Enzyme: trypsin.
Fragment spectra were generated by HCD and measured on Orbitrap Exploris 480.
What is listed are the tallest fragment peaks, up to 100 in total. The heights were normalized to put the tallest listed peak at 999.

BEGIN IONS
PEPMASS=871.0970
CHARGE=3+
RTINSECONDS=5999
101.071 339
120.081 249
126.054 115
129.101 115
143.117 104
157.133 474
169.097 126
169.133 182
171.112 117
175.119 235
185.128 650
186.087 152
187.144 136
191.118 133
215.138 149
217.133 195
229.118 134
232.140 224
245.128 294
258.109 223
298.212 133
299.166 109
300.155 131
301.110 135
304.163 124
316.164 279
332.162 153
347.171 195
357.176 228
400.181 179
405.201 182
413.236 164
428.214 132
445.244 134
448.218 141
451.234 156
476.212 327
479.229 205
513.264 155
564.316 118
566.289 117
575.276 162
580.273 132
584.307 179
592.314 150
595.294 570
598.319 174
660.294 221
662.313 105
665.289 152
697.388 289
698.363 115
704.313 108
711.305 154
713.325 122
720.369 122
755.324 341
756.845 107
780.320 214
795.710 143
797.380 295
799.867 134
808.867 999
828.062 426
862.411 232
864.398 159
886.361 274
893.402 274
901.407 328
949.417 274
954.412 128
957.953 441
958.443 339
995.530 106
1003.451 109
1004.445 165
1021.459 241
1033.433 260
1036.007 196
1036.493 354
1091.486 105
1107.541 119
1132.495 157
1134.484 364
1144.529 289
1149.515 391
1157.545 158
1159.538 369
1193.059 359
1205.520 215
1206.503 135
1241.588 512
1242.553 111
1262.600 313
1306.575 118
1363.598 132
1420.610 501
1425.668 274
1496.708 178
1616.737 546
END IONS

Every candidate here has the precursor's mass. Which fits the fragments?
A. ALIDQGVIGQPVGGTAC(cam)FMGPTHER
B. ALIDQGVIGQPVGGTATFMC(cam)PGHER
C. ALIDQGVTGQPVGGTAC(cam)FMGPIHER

ALIDQGVIGQPVGGTATFMC(cam)PGHER, candidate B.

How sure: 0.99
Peak labels: immonium Q at 101.071; immonium F at 120.081; a2+ at 157.133; y1+ at 175.119; b2+ at 185.128; b3+ at 298.212; y2+ at 304.163; internal IDQ at 357.176; internal DQGV at 400.181; b4+ at 413.236; y5+ at 595.294; b6+ at 598.319; b7+ at 697.388; y6+ at 755.324; y15-H2O++ at 799.867; y15++ at 808.867; y7+ at 886.361; y17++ at 901.407; y18++ at 957.953; y8+ at 1033.433; y20++ at 1036.007; y9+ at 1134.484; y22++ at 1157.545; y10+ at 1205.520; y11+ at 1306.575; y12+ at 1363.598; y13+ at 1420.610; y15+ at 1616.737